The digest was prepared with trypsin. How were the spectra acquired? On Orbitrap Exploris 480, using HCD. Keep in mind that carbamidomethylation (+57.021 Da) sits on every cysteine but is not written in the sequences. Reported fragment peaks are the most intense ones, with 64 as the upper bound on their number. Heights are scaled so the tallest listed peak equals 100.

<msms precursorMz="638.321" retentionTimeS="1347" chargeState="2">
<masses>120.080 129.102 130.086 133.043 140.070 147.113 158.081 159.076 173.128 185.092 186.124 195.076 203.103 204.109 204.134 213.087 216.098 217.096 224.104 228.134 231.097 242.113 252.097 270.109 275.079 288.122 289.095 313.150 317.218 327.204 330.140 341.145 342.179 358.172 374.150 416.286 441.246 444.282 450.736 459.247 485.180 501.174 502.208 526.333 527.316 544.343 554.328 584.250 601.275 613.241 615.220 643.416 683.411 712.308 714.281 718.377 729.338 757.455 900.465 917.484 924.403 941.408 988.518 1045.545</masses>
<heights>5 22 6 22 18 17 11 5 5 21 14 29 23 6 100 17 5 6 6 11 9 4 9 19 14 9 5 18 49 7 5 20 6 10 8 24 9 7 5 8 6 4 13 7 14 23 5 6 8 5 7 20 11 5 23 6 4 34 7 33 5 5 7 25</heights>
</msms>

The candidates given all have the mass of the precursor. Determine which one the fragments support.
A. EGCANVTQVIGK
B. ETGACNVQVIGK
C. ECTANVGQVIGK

Option B: ETGACNVQVIGK.

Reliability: high, 99%
Marked peaks: y1 147.113, y2 204.134, y3 317.218, y4 416.286, y5 544.343, y6 643.416, y7 757.455, y8 917.484, y8 2+ 459.247, y9 988.518, y10 1045.545, b2 231.097, b3 288.122, y1-H2O 129.102, y1-NH3 130.086, y2-H2O 186.124, y5-NH3 527.316, y8-NH3 900.465, y8-NH3 2+ 450.736, b2-H2O 213.087, b3-H2O 270.109, b4-H2O 341.145, b5-H2O 501.174, b6-H2O 615.220, b7-H2O 714.281, b9-H2O 941.408, a2 203.103, TG internal 159.076, VQ internal 228.134, CN internal 275.079, GAC internal 289.095, VQV internal 327.204, NVQ internal 342.179, CNV internal 374.150, NVQV internal 441.246, CNVQ internal 502.208, imm C(cam) 133.043